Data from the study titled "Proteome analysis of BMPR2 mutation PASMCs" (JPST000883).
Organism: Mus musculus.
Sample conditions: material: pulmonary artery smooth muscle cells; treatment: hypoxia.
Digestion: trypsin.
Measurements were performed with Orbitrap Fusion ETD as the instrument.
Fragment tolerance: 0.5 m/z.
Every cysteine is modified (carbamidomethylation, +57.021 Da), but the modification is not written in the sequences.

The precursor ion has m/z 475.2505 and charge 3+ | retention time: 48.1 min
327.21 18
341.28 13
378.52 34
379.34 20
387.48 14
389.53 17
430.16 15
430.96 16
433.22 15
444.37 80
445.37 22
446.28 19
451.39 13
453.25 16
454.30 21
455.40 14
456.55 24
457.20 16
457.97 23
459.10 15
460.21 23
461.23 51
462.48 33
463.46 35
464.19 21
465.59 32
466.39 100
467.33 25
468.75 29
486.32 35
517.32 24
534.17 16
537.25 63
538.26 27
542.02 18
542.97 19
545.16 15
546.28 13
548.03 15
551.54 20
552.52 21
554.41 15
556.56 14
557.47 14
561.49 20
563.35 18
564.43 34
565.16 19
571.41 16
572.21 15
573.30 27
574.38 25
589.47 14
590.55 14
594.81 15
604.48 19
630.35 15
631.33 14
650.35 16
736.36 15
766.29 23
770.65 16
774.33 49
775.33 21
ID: CLATLSQIAYQR
Probability: 99%
Modifications: only the fixed ones
Elemental formula: C61H102N18O19S
Precursor error: +0.5 ppm
Share of listed intensity explained: 28%
Cleavages seen: 5 of 11
Species: Mus musculus
Neutral mass: 1422.730 Da
Labelled peaks:
y7²⁺ 433.22
b8²⁺ 444.37
y3 466.39
y3+i 467.33
y4 537.25
y4+i 538.26
b10²⁺ 561.49
y5 650.35
b7 774.33
b7+i 775.33